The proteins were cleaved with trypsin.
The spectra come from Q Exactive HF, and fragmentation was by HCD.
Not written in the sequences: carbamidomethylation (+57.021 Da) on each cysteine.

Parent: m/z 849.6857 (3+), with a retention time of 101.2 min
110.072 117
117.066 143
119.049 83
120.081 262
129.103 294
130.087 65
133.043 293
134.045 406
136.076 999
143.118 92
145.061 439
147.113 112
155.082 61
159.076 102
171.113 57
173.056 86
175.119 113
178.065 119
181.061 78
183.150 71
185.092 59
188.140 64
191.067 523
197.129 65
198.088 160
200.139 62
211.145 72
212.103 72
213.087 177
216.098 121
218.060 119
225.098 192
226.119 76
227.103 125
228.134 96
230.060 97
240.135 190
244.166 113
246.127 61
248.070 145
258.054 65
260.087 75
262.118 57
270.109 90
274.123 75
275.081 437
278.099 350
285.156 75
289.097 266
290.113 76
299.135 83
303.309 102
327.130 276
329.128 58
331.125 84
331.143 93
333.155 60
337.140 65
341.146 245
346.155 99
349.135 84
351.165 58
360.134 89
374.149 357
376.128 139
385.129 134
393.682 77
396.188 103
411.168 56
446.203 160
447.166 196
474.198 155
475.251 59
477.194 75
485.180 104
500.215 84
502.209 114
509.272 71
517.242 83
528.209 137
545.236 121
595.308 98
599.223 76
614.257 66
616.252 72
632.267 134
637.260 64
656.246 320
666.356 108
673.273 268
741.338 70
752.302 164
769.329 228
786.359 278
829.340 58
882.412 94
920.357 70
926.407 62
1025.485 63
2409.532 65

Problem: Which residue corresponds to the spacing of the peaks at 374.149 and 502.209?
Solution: The gap is 128.060, which matches glutamine (Q), residue mass 128.059.

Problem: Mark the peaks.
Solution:
117.066 → int. SG-CO
120.081 → F immonium
133.043 → a1
134.045 → y1
136.076 → Y immonium
143.118 → int. GL-CO
145.061 → int. SG
159.076 → int. AS
171.113 → int. GL
173.056 → y2-H2O
185.092 → int. PD-CO
191.067 → y2
198.088 → int. ASG-H2O
200.139 → int. VQ-CO
213.087 → int. PD
216.098 → int. ASG
218.060 → int. GC
228.134 → int. VQ
230.060 → int. SC-H2O
248.070 → int. SC
258.054 → b2-NH3
260.087 → y3-H2O
262.118 → int. NF
275.081 → b2
278.099 → y3
285.156 → int. NGL
289.097 → int. CQ
327.130 → int. PDN
331.125 → y4-H2O
331.143 → int. LGC
333.155 → int. NFA
346.155 → a3
349.135 → y4
360.134 → int. CQA
374.149 → b3
376.128 → int. SCQ
447.166 → int. ASCQ
474.198 → int. PDNF
477.194 → y5
485.180 → b4-NH3
502.209 → b4
545.236 → int. PDNFA
599.223 → b5-NH3
616.252 → b5
632.267 → int. PDNFAS
656.246 → b6-NH3
673.273 → b6
769.329 → b7-NH3
786.359 → b7
882.412 → b8-NH3

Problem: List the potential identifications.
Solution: CNVQNGLLGCYPDNFASCQASGD (0.99)